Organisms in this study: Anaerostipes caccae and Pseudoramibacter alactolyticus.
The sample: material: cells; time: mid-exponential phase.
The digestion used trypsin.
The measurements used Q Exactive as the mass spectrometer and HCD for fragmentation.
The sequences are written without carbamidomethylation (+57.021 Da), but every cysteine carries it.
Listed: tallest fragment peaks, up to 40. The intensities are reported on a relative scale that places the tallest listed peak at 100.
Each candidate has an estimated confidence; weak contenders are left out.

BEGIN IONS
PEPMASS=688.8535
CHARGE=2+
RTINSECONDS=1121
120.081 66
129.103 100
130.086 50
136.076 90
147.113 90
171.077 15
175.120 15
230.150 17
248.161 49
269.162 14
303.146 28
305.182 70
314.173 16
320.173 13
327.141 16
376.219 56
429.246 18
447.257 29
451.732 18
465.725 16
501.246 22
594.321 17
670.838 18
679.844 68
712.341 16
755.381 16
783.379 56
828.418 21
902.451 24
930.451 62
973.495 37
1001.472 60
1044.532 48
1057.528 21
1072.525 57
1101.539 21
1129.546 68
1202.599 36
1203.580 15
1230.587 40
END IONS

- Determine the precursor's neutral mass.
  With 1.00728 as the proton mass, (m/z − 1.00728) × 2 = 1375.692 Da.

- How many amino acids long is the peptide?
  A total of 12 residues.

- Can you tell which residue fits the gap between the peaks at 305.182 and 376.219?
  That is a gap of 71.037, so it matches alanine (A) (residue mass 71.037).

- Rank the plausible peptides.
  YRQTYAFAAGTK
How sure: 99%

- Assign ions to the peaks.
  129.10 [y1-H2O], 136.08 [imm(Y)], 147.11 [y1], 305.18 [y3], 1129.55 [b10], 679.84 [precursor-H2O(2+)], 120.08 [imm(F)], 930.45 [b7], 1001.47 [b8], 1072.53 [b9], 376.22 [y4], 783.38 [b6], 130.09 [y1-NH3], 248.16 [y2], 1044.53 [a9], 1230.59 [b11], 973.50 [a8], 1202.60 [a11], 447.26 [y5], 303.15 [b2-NH3], 902.45 [a7], 501.25 [b8(2+)], 1057.53 [y10], 828.42 [y8], 429.25 [y5-H2O], 594.32 [y6], 230.15 [y2-H2O], 755.38 [a6], 465.73 [b7(2+)], 712.34 [b5], 320.17 [b2]

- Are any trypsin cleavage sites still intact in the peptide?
  1, located after R2.

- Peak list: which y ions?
  y1, y2, y3, y4, y5, y6, y8 and y10.